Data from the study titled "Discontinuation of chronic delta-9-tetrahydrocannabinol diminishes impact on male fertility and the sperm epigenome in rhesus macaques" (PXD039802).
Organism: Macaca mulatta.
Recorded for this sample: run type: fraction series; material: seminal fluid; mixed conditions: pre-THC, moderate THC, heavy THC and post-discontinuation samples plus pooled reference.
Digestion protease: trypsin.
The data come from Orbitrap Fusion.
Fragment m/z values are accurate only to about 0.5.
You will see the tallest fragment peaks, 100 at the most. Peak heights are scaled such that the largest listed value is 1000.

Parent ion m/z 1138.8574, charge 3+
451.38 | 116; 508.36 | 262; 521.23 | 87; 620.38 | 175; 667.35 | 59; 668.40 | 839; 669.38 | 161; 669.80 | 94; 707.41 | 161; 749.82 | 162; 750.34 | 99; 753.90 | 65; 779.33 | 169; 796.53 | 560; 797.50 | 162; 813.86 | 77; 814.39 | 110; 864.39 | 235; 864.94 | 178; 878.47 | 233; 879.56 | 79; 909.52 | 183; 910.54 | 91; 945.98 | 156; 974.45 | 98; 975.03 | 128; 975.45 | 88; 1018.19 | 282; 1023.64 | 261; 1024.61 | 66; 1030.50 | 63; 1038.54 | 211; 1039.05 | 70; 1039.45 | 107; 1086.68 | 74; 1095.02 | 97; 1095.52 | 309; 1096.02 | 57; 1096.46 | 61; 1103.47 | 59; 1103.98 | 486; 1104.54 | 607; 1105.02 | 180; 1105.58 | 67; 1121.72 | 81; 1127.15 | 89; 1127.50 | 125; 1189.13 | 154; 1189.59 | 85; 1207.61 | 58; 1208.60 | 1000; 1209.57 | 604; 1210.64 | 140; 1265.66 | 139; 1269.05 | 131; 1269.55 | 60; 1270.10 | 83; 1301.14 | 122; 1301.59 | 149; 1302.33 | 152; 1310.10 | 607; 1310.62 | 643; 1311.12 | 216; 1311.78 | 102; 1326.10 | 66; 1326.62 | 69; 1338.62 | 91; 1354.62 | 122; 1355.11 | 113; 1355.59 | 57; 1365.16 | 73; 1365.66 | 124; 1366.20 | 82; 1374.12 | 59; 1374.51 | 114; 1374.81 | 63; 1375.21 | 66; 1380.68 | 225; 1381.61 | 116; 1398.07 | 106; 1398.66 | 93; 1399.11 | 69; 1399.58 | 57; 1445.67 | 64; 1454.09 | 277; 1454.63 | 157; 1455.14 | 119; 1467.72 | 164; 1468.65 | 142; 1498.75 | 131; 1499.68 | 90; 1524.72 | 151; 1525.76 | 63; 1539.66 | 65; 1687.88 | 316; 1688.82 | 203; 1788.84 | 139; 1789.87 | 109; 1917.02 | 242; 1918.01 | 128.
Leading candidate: (tmtpro)-TDVSGNC(cam)GIGDSGYTQC(cam)EADNLQC(cam)GK(tmtpro)
How sure: 99%
Molecular formula: C125[13C]14H222N36[15N]4O53S3
Theoretical neutral mass: 3413.5419 Da
Precursor error: +2.5 ppm
Bond coverage: 23 of 25
Measured neutral mass: 3413.550 Da
Order not fixed by the main ion series: T1-D2, A19-D20
Fragment annotation:
| m/z | ion |
|---|---|
| 451.38 | y1 |
| 508.36 | y2 |
| 668.40 | y3 |
| 796.53 | y4 |
| 909.52 | y5 |
| 1023.64 | y6 |
| 1338.62 | y9 |
| 1498.75 | y10 |
| 813.86 | y11 2+ |
| 864.39 | y12 2+ |
| 945.98 | y13 2+ |
| 974.45 | y14 2+ |
| 1018.19 | y15 2+ |
| 1189.13 | y19 2+ |
| 1269.05 | y20 2+ |
| 1326.10 | y21 2+ |
| 1354.62 | y22 2+ |
| 1398.07 | y23 2+ |
| 521.23 | b2 |
| 620.38 | b3 |
| 707.41 | b4 |
| 878.47 | b6 |
| 1038.54 | b7 |
| 1095.52 | b8 |
| 1208.60 | b9 |
| 1265.66 | b10 |
| 1380.68 | b11 |
| 1467.72 | b12 |
| 1524.72 | b13 |
| 1687.88 | b14 |
| 1788.84 | b15 |
| 1917.02 | b16 |
| 1039.05 | b17 2+ |
| 1103.47 | b18 2+ |
| 1310.10 | b22 2+ |
| 1374.12 | b23 2+ |
| 1454.09 | b24 2+ |
| 753.90 | b13-H2O 2+ |
| 1301.14 | b22-H2O 2+ |
| 1365.16 | b23-H2O 2+ |
| 669.38 | y3 isotope |
| 797.50 | y4 isotope |
| 879.56 | b6 isotope |
| 910.54 | y5 isotope |
| 1024.61 | y6 isotope |
| 1381.61 | b11 isotope |
| 1468.65 | b12 isotope |
| 1499.68 | y10 isotope |
| 1525.76 | b13 isotope |
| 1688.82 | b14 isotope |
| 1789.87 | b15 isotope |
| 1918.01 | b16 isotope |